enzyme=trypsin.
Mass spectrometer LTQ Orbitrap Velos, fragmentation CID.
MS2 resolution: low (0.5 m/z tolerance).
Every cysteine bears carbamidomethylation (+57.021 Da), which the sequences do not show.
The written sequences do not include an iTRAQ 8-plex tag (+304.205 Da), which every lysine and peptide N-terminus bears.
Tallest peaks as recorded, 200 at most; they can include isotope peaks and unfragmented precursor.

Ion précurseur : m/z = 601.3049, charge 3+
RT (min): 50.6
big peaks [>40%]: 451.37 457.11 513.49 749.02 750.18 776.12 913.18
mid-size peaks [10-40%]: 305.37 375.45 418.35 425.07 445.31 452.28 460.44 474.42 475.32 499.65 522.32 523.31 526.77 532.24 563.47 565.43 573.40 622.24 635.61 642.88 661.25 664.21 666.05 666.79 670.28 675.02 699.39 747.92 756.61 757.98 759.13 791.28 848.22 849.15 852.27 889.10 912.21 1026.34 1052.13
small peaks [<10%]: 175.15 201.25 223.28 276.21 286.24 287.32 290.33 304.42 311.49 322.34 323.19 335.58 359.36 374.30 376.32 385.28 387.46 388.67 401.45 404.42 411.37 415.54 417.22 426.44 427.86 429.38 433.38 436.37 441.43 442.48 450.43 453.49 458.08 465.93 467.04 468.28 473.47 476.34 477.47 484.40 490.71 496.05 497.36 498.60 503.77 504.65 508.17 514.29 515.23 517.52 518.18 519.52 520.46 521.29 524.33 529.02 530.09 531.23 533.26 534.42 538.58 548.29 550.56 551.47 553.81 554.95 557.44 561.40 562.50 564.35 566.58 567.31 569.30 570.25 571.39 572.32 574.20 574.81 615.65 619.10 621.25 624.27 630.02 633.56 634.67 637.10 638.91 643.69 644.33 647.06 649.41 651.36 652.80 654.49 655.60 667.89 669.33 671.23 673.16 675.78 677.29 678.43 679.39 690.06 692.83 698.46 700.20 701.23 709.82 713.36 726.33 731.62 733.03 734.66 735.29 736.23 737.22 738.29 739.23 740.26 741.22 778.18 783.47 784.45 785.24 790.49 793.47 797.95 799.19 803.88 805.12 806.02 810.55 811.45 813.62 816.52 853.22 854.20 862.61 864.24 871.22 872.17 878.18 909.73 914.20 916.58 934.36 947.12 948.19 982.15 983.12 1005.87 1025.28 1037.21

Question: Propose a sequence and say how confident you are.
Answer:
1. AVFQYIDENQDR: 99%

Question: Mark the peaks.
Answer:
| m/z | ion |
|---|---|
| 532.24 | y4 |
| 661.25 | y5 |
| 776.12 | y6 |
| 388.67 | y6^2 |
| 889.10 | y7 |
| 445.31 | y7^2 |
| 1052.13 | y8 |
| 526.77 | y8^2 |
| 664.21 | y10^2 |
| 475.32 | b2 |
| 622.24 | b3 |
| 750.18 | b4 |
| 913.18 | b5 |
| 1026.34 | b6 |
| 513.49 | b6^2 |
| 571.39 | b7^2 |
| 635.61 | b8^2 |
| 747.92 | b10-H2O^2 |
| 457.11 | b2-H2O or b5^2 |
| 476.34 | b2 iso1 |
| 533.26 | y4 iso1 |
| 914.20 | b5 iso1 |

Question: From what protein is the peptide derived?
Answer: Cytosolic non-specific dipeptidase (Cndp2, Q6Q0N1, Rattus norvegicus), residues 6 to 17.

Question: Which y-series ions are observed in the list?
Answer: y4, y5, y6, y7, y8 and y10.